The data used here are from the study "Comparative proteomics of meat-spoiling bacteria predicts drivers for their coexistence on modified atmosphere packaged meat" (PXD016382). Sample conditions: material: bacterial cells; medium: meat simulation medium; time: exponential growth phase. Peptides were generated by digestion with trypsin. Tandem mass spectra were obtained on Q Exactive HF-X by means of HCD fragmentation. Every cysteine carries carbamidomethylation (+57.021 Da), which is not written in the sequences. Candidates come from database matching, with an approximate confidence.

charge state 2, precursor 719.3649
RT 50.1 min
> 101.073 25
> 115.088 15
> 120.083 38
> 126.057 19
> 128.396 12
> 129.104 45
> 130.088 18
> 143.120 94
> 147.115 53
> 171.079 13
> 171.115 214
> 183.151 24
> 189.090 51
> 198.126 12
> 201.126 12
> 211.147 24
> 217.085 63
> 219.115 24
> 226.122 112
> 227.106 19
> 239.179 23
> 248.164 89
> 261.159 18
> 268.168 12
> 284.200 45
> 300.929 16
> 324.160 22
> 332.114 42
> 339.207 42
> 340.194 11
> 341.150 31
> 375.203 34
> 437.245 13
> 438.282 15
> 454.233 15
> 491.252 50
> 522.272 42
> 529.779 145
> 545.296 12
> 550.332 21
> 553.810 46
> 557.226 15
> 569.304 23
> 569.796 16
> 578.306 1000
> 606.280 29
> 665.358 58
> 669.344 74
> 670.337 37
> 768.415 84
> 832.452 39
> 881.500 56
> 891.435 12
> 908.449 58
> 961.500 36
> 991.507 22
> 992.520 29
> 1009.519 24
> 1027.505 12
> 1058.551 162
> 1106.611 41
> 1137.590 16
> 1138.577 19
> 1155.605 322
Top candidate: SEDPQIVFFNNK, 99%
Mods: none | Molecular formula: C65H96N16O21 | Precursor error: +15.1 ppm | Intensity explained: 20% | Precursor neutral mass: 1436.715 Da
Labelled peaks: 147.115 is y1, 261.159 is y2, 375.203 is y3, 522.272 is y4, 669.344 is y5, 768.415 is y6, 881.500 is y7, 1106.611 is y9, 553.810 is y9^2+, 217.085 is b2, 332.114 is b3, 557.226 is b5, 129.104 is y1-H2O, 130.088 is y1-NH3, 545.296 is y9-NH3^2+, 189.090 is a2, 101.073 is immonium Q, 120.083 is immonium F
Apparently also in the isolation window: AVIPPELLDNETK (2+, m/z 719.90): 171.115 is b2, 248.164 is y2, 284.200 is b3, 491.252 is y4, 606.280 is y5, 832.452 is y7, 961.500 is y8, 1058.551 is y9, 1155.605 is y10